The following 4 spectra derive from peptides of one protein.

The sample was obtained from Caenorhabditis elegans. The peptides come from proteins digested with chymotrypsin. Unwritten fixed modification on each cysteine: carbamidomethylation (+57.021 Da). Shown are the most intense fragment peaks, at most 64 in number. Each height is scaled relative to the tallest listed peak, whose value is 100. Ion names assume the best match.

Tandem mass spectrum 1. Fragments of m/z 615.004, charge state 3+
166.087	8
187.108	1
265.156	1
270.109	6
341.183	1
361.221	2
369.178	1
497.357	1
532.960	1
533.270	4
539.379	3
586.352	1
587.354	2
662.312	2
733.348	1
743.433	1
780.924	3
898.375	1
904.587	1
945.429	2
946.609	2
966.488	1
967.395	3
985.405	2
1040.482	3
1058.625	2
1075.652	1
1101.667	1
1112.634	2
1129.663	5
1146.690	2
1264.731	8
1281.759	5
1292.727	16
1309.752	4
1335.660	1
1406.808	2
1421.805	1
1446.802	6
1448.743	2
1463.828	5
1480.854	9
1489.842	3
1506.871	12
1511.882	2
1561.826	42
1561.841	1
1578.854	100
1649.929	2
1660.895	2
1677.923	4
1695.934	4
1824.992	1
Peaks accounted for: 166.087 [y1 +F], 265.156 [y2 +V], 539.379 [b4], 946.609 [b8], 1075.652 [b9 +E], 1146.690 [b10 +A], 1309.752 [b11 +Y], 1406.808 [b12 +P], 1463.828 [b13 +G], 1578.854 [b14 +D], 1677.923 [b15 +V], 1058.625 [b9-NH3], 1129.663 [b10-NH3], 1292.727 [b11-NH3], 1446.802 [b13-NH3], 1561.826 [b14-NH3], 780.924 [b14-H2O++], 1660.895 [b15-NH3], 1281.759 [a11], 1649.929 [a15], 270.109 [internal-PGD], 369.178 [internal-PGDV]
Rank 1: LLRRPPGREAYPGDVF
Assignment confidence: 99%
Alternatives: n/a

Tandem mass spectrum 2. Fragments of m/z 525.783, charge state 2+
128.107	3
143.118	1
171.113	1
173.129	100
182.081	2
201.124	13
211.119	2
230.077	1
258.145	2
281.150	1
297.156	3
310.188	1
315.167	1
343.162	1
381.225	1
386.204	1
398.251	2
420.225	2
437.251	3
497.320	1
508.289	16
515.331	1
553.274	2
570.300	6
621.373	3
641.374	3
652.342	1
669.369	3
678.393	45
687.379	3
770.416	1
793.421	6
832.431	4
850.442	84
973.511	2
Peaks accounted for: 182.081 [y1 +Y], 281.150 [y2 +V], 437.251 [y3 +R], 508.289 [y4 +A], 621.373 [y5 +I], 678.393 [y6 +G], 793.421 [y7 +D], 850.442 [y8 +G], 201.124 [b2 +SI], 258.145 [b3 +G], 770.416 [b8], 420.225 [y3-NH3], 832.431 [y8-H2O], 173.129 [a2], 143.118 [internal-IG-CO], 171.113 [internal-IG], 230.077 [internal-GDG], 343.162 [internal-IGDG], 398.251 [internal-GIAR]
Rank 1: SIGDGIARVY
Assignment confidence: 99%
Alternatives: n/a

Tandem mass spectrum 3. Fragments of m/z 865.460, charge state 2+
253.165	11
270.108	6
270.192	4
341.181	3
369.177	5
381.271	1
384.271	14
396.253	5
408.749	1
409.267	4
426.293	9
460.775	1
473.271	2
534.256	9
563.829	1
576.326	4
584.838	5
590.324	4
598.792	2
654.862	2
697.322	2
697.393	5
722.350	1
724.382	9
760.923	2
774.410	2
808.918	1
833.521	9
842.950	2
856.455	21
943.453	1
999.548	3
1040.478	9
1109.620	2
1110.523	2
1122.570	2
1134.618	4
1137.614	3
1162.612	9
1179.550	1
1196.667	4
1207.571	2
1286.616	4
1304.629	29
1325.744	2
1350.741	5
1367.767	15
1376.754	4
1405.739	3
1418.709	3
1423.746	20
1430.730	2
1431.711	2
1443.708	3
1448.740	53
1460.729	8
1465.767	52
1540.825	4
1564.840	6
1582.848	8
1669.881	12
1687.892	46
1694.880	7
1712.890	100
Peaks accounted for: 534.256 [y5], 697.322 [y6 +Y], 1110.523 [y10], 1207.571 [y11 +P], 1304.629 [y12 +P], 1460.729 [y13 +R], 808.918 [y14++ +R], 270.192 [b2 +LR], 426.293 [b3 +R], 833.521 [b7], 1196.667 [b10 +EAY], 1350.741 [b12 +PG], 1465.767 [b13 +D], 1564.840 [b14 +V], 1286.616 [y12-H2O], 1443.708 [y13-NH3], 722.350 [y13-NH3++], 253.165 [b2-NH3], 409.267 [b3-NH3], 408.749 [b7-NH3++], 473.271 [b8-NH3++], 590.324 [b10-NH3++], 1448.740 [b13-NH3], 724.382 [b13-H2O++], 774.410 [b14-NH3++], 856.455 [prec-H2O++], 270.108 [internal-PGD], 369.177 [internal-PGDV]
Rank 1: LRRPPGREAYPGDVF
Assignment confidence: 99%
Alternatives: n/a

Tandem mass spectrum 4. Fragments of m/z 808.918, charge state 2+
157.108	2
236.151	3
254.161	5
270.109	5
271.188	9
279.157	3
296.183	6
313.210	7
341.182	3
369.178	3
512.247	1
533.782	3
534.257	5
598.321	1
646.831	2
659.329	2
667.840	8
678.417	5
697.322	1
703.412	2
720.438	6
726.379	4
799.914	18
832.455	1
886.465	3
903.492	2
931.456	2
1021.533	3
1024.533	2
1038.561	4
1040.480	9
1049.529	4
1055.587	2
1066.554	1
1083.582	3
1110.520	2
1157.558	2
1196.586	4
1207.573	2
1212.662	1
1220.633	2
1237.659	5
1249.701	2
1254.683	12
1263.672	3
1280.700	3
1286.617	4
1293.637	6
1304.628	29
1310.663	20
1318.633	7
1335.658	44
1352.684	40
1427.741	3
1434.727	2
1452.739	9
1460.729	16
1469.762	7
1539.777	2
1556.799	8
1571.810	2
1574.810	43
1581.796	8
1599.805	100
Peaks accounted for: 534.257 [y5], 697.322 [y6 +Y], 1110.520 [y10], 1207.573 [y11 +P], 1304.628 [y12 +P], 1460.729 [y13 +R], 313.210 [b2 +RR], 720.438 [b6], 1083.582 [b9 +EAY], 1237.659 [b11 +PG], 1352.684 [b12 +D], 726.379 [b13++ +V], 1286.617 [y12-H2O], 296.183 [b2-NH3], 703.412 [b6-NH3], 832.455 [b7-NH3], 903.492 [b8-NH3], 1066.554 [b9-NH3], 533.782 [b9-NH3++], 1220.633 [b11-NH3], 1335.658 [b12-NH3], 667.840 [b12-H2O++], 1434.727 [b13-NH3], 1055.587 [a9], 799.914 [prec-H2O++], 254.161 [internal-RP], 270.109 [internal-PGD], 369.178 [internal-PGDV]
Rank 1: RRPPGREAYPGDVF
Assignment confidence: 99%
Alternatives: n/a

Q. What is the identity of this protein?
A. ATP synthase subunit alpha, mitochondrial (atp-1, Q9XXK1).

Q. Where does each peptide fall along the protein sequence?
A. SIGDGIARVY (61-70), LLRRPPGREAYPGDVF (312-327), LRRPPGREAYPGDVF (313-327), RRPPGREAYPGDVF (314-327).

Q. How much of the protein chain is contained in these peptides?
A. Coverage 5% (26/538 residues).